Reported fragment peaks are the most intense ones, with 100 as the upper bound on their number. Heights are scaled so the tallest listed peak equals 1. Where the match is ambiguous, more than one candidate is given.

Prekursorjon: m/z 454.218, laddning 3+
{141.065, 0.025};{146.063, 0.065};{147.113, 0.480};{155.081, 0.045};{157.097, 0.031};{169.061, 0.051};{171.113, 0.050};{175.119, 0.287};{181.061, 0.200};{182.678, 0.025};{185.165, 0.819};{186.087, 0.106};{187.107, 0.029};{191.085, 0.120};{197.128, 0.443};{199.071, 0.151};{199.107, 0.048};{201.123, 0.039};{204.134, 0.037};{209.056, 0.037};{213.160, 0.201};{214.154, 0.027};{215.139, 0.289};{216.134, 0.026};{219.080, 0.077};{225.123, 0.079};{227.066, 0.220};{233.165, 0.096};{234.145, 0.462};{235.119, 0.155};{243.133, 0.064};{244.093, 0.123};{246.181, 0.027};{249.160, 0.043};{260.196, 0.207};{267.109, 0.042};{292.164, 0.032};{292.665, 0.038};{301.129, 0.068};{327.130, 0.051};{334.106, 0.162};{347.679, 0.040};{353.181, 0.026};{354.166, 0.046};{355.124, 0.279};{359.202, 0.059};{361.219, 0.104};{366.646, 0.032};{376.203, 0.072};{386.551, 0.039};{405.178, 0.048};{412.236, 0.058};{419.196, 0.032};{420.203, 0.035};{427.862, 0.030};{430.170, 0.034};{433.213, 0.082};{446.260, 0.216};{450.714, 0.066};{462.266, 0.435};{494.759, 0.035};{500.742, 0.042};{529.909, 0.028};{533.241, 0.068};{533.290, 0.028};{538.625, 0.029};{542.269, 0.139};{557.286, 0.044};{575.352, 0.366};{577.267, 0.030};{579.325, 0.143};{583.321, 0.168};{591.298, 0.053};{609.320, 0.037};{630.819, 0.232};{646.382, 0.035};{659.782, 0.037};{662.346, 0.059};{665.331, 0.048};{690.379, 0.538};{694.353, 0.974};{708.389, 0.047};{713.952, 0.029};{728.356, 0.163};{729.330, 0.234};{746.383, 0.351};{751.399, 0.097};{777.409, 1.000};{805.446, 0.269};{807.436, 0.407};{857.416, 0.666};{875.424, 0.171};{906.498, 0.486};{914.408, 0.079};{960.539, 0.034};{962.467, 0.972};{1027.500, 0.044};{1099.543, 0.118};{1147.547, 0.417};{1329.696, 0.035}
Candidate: EDQIEYHEGLK, confident
Modified residues: none; Formula: C59H89N15O22; Share of listed intensity explained: 18%; Protein: Dedicator of cytokinesis protein 11 (Dock11, A2AF47); Precursor neutral mass: 1359.632 Da; Residues the ladder does not order: E1-Q3, E8-G9
Identified fragments:
| m/z | ion |
|---|---|
| 147.11 | y1 |
| 260.20 | y2 |
| 446.26 | y4 |
| 583.32 | y5 |
| 292.16 | y5²⁺ |
| 746.38 | y6 |
| 875.42 | y7 |
| 494.76 | y8²⁺ |
| 857.42 | y7-H2O |
| 1099.54 | y9-NH3 |
| 227.07 | b2-H2O |
| 355.12 | b3-H2O |

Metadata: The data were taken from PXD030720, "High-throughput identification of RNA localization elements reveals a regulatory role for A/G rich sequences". Organism of origin: Mus musculus. Recorded for this sample: material: RNA pull-down eluate from differentiated neuronal cell lysate; extract: desthiobiotinylated RNA affinity purification. The protease here was trypsin. Acquisition was done on Q Exactive HF. Charge deconvolution was applied to those fragments whose charge was readable.